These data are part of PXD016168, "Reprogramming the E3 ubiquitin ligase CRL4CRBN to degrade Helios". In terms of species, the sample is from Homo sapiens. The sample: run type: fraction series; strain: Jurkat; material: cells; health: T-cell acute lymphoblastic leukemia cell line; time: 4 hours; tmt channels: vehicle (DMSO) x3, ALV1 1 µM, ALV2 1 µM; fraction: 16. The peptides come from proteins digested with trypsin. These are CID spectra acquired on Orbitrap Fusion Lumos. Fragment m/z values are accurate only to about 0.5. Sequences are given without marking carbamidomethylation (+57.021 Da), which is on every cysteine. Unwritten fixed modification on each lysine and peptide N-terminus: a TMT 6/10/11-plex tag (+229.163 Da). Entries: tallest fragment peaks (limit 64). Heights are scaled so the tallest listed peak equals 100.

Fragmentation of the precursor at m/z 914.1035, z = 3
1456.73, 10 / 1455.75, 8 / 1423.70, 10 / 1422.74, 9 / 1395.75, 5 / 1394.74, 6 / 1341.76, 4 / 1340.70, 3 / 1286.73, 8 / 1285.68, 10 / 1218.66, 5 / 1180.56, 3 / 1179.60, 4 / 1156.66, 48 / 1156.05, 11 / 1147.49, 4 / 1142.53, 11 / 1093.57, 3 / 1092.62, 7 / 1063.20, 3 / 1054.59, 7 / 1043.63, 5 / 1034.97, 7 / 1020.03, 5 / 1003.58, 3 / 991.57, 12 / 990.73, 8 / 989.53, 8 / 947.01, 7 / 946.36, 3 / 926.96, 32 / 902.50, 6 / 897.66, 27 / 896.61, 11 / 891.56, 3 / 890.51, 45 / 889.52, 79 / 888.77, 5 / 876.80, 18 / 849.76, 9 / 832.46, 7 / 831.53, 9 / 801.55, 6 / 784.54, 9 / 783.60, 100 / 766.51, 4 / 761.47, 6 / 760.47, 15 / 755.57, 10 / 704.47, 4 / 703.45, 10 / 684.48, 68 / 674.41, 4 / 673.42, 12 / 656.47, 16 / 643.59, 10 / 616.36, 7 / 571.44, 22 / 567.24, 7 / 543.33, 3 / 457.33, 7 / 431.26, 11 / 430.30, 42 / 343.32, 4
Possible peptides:
1. SAEWWPGPAEDPQASAASGWPSAR - firm
Modifications: only the fixed ones
Elemental formula: C120[13C]4H175N32[15N]O38
Calculated monoisotopic mass: 2739.2880 Da
Share of listed intensity explained: 42%
Protein's organism: Homo sapiens
Precursor neutral mass: 2739.289 Da
Assigned peaks:
| m/z | ion |
|---|---|
| 430.30 | y4 |
| 616.36 | y5 |
| 673.42 | y6 |
| 760.47 | y7 |
| 831.53 | y8 |
| 902.50 | y9 |
| 989.53 | y10 |
| 1285.68 | y13 |
| 643.59 | y13(2+) |
| 849.76 | y17(2+) |
| 703.45 | b4 |
| 889.52 | b5 |
| 1043.63 | b7 |
| 1340.70 | b10 |
| 1455.75 | b11 |
| 876.80 | b14(2+) |
| 1063.20 | b19(2+) |
| 1156.05 | b20(2+) |
| 656.47 | y6-NH3 |
| 431.26 | y4 M+1 |
| 674.41 | y6 M+1 |
| 704.47 | b4 M+1 |
| 761.47 | y7 M+1 |
| 890.51 | b5 M+1 |
| 1286.73 | y13 M+1 |